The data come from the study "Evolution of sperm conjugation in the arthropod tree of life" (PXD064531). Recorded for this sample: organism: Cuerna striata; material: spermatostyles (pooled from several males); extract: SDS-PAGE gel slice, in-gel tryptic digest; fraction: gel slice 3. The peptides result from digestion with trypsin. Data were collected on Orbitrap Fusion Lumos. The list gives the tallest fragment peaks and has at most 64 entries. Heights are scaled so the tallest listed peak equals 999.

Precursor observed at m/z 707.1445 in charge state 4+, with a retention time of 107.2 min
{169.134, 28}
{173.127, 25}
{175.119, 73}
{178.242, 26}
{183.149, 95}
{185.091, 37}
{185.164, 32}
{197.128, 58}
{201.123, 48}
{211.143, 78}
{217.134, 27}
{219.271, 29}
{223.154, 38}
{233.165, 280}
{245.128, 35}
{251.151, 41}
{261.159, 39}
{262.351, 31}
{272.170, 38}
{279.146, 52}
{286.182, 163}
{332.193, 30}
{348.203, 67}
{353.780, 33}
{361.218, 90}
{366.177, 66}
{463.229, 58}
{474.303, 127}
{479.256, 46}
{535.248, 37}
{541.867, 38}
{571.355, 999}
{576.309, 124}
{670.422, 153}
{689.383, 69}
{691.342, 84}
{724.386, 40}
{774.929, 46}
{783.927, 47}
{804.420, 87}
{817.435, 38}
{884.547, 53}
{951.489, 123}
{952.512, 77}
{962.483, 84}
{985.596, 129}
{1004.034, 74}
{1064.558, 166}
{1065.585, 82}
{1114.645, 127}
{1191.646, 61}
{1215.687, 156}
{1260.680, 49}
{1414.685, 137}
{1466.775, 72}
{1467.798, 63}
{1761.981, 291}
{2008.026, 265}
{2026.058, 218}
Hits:
1) FIDPIHIN(+0.98)IPVVGGHTETTIVPLVSR (90%)
Calculated mass: 2824.5487 Da | Explained intensity: 72% | Cleavages seen: 14 of 25 | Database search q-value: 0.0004 | Precursor neutral mass: 2824.549 Da
Peak assignments: 571.355: y5 | 1761.981: y17 | 233.165: a2 | 2026.058: b19-NH3 | 1064.558: b9 | 286.182: y5^2 | 1215.687: y11 | 670.422: y6 | 985.596: y9 | 474.303: y4 | 1114.645: y10 | 576.309: int PIHIN(+0.98) | 951.489: b8 | 183.149: int PI-CO | 361.218: y3 | 962.483: b18-H2O^2 | 211.143: int PI | 175.119: y1 | 1466.775: y14 | 348.203: int PIH | 366.177: int HIN(+0.98) | 463.229: int DPIH | 197.128: int PV | 884.547: y8 | 1260.680: b11 | 774.929: y15-NH3^2 | 479.256: int IHIN(+0.98) | 251.151: int IH | 261.159: b2 | 223.154: int IH-CO | 245.128: y2-NH3 | 169.134: int PV-CO